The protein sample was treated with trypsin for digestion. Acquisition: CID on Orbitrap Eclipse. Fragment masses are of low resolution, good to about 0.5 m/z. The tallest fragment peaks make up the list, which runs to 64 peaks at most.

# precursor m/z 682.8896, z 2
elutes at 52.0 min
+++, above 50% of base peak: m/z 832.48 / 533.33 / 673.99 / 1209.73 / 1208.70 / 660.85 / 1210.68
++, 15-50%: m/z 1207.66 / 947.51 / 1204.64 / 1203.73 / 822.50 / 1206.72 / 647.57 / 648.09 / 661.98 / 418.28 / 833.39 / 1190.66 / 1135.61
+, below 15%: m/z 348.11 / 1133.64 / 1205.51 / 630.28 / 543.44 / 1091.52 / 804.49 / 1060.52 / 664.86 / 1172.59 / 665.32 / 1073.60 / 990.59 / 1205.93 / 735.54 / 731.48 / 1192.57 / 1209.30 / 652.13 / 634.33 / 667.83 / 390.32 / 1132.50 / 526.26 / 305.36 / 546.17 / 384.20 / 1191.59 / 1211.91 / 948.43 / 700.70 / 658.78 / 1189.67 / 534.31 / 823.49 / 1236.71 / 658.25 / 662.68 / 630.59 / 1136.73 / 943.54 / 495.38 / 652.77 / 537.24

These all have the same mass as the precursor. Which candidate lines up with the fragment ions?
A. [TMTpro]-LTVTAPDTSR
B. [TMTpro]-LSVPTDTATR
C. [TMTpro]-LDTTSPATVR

C. A count of matched b and y ions gives 3 for A, 3 for B and 13 for C.

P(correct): 99%
Assigned peaks: 832.48: y8; 533.33: b2; 673.99: parent-H2O 2+; 947.51: y9; 822.50: b5; 418.28: b1; 833.39: y8 iso1; 1190.66: b9; 630.28: y6; 543.44: y5; 1091.52: b8; 804.49: b5-H2O; 1172.59: b9-H2O; 1073.60: b8-H2O; 990.59: b7; 735.54: b4; 731.48: y7; 634.33: b3; 390.32: a1; 526.26: y5-NH3; 1191.59: b9 iso1; 948.43: y9 iso1; 534.31: b2 iso1; 823.49: b5 iso1